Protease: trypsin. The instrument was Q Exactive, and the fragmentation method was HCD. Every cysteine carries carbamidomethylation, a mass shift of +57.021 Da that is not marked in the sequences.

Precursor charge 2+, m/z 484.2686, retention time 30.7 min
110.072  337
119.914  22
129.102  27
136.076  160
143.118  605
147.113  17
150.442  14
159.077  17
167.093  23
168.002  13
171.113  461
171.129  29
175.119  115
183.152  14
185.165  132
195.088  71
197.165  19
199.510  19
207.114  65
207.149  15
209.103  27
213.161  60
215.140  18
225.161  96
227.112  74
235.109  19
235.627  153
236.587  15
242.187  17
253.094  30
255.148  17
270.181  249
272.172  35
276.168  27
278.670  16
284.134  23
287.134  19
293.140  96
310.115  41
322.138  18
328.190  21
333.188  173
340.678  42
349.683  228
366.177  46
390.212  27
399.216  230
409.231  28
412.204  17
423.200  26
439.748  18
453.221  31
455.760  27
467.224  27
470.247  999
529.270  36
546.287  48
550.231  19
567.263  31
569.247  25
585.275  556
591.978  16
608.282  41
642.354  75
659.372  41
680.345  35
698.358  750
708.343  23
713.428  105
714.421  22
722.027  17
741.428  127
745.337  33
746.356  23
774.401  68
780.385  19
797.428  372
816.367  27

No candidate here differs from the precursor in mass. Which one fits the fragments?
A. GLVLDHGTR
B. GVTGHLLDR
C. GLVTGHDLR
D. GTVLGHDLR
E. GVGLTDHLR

GLVLDHGTR, choice A. Matched b and y fragment ions: 14 for A, 2 for B, 10 for C, 5 for D and 4 for E.

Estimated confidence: very high
Fragment annotation: 110.072 [imm. H], 143.118 [a2+], 159.077 [int(GT)], 167.093 [int(HG-CO)], 171.113 [b2+], 175.119 [y1+], 185.165 [int(LV-CO)], 195.088 [int(HG)], 213.161 [int(LV)], 227.112 [y4-NH3++], 235.627 [y4++], 242.187 [a3+], 253.094 [int(DH)], 270.181 [b3+], 276.168 [y2+], 284.134 [y5-H2O++], 293.140 [y5++], 310.115 [int(DHG)], 328.190 [int(VLD)], 333.188 [y3+], 340.678 [y6-H2O++], 349.683 [y6++], 366.177 [int(LDH)], 390.212 [y7-H2O++], 399.216 [y7++], 423.200 [int(LDHG)], 453.221 [y4-NH3+], 455.760 [y8++], 470.247 [y4+], 567.263 [y5-H2O+], 585.275 [y5+], 680.345 [y6-H2O+], 698.358 [y6+], 797.428 [y7+]